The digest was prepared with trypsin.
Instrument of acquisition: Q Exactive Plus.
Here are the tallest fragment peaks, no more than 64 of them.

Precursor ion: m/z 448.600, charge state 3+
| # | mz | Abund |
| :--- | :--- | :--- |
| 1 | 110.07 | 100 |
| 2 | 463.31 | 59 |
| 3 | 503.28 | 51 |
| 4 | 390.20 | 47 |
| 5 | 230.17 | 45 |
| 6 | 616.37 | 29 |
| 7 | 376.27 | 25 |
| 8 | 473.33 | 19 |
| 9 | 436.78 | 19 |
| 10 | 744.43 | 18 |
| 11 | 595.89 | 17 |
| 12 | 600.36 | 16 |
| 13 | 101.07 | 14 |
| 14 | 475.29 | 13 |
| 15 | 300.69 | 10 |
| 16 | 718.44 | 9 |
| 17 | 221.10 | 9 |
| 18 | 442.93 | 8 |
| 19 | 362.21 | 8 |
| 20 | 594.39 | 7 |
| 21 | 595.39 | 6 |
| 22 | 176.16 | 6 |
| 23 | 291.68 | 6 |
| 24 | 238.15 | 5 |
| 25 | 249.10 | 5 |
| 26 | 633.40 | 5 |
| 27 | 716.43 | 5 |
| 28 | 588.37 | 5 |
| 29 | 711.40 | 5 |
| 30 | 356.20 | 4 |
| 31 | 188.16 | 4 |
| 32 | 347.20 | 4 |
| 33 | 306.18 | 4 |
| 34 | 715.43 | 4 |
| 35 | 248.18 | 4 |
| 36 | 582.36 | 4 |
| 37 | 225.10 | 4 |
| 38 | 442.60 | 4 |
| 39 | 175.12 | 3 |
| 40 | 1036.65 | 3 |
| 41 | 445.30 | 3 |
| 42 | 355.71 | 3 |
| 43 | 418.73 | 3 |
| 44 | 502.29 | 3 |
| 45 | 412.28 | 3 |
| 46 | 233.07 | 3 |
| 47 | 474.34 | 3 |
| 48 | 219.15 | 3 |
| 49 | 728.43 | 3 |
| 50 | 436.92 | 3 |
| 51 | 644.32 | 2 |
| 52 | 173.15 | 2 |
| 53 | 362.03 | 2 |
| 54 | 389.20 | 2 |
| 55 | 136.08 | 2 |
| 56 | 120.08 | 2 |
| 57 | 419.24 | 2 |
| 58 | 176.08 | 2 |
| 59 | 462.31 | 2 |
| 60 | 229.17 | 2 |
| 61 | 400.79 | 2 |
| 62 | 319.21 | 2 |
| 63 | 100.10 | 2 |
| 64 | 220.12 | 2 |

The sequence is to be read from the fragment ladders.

The neutral mass of the precursor (m/z 448.600, 3+) is 1342.778 Da.

y ladder as read from the C-terminus, with water plus a proton (19.018) as the base:
y1 376.27: +357.25 = K(+229.16)
y2 463.31: +87.04 = S
y3 600.36: +137.05 = H
y4 728.43: +128.07 = Q
From the final y ion to the full peptide (MH+): 615.36 = residues not identified by this step

b series (read from the N-terminus; start 1.007, a proton):
b1 390.20: +389.19 = C(+57.02) with the terminal +229.16
b2 503.28: +113.08 = L/I
b3 616.37: +113.09 = L/I
b4 744.43: +128.06 = Q
Last b ion to whole peptide (MH+, less water): 581.34 = residues not identified by this step

Match: [TMT6plex]-C[Carbamidomethyl]LLQHSK[TMT6plex], calculated mass 1342.780 Da. The ladders do not distinguish L from I.

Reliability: 99%
Marked peaks: 101.07 immonium Q | 110.07 immonium H | 225.10 internal HS | 230.17 intact tag | 291.68 y3-H2O 2+ | 300.69 y3 2+ | 355.71 y4-H2O 2+ | 356.20 y4-NH3 2+ | 362.21 a1 | 376.27 y1 | 390.20 b1 | 442.60 parent-H2O 3+ | 442.93 parent-NH3 3+ | 445.30 y2-H2O | 463.31 y2 | 475.29 a2 | 503.28 b2 | 582.36 y3-H2O | 588.37 a3 | 600.36 y3 | 616.37 b3 | 711.40 y4-NH3 | 716.43 a4 | 728.43 y4 | 744.43 b4